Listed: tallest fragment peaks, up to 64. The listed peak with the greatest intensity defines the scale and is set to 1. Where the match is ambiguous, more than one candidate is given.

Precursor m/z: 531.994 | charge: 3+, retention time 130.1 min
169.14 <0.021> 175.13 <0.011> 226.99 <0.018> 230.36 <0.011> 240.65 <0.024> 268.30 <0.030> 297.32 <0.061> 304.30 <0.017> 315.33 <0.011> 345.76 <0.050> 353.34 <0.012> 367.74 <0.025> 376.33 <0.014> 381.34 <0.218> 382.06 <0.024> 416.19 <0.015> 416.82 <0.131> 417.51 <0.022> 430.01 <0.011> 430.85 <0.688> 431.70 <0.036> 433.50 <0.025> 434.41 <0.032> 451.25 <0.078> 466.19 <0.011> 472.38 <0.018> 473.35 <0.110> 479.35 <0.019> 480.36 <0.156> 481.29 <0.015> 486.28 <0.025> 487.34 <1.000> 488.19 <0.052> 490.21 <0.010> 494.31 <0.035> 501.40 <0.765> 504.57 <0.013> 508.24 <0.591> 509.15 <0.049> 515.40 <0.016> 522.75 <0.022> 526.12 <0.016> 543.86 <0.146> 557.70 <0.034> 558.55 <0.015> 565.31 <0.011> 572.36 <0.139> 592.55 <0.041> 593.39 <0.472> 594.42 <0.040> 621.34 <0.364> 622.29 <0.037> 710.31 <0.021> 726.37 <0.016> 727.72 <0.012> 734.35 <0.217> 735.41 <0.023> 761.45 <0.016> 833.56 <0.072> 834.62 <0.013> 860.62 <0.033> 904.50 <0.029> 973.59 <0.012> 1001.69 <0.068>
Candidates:
- (tmt)-LHLPAVLLGFQ(deam)R, high
Monoisotopic mass: 1592.9605 Da; Explained intensity: 85%; Backbone bonds with an ion: 8 of 11; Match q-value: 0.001; From protein: 60S ribosomal protein L35a-1 (PAPYR_3119, A0ABQ8UT20); Position in protein: 4-15; Taxon: Paratrimastix pyriformis
Matched peaks:
| m/z | ion |
|---|---|
| 240.65 | b2²⁺ |
| 297.32 | b3²⁺ |
| 345.76 | b4²⁺ |
| 367.74 | y6²⁺ |
| 381.34 | b5²⁺ |
| 417.51 | y7²⁺ |
| 430.85 | b6²⁺ |
| 451.25 | y3 |
| 480.36 | b2 |
| 481.29 | b2 iso1 |
| 487.34 | b7²⁺ |
| 501.40 | y9²⁺ |
| 508.24 | y4 |
| 509.15 | y4 iso1 |
| 543.86 | b8²⁺ |
| 572.36 | b9²⁺ |
| 593.39 | b3 |
| 594.42 | b3 iso1 |
| 621.34 | y5 |
| 622.29 | y5 iso1 |
| 734.35 | y6 |
| 735.41 | y6 iso1 |
| 833.56 | y7 |
| 834.62 | y7 iso1 |
| 860.62 | b6 |
| 904.50 | y8 |
| 1001.69 | y9 |

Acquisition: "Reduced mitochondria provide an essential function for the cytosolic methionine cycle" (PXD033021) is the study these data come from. The sample comes from Paratrimastix pyriformis. Experimental condition: material: cells; tmt channels: differential centrifugation subcellular fractions (LOPIT). The peptides result from digestion with trypsin. Acquisition details: instrument Orbitrap Fusion, fragmentation CID. The fragment scans are low resolution (about ±0.5 m/z).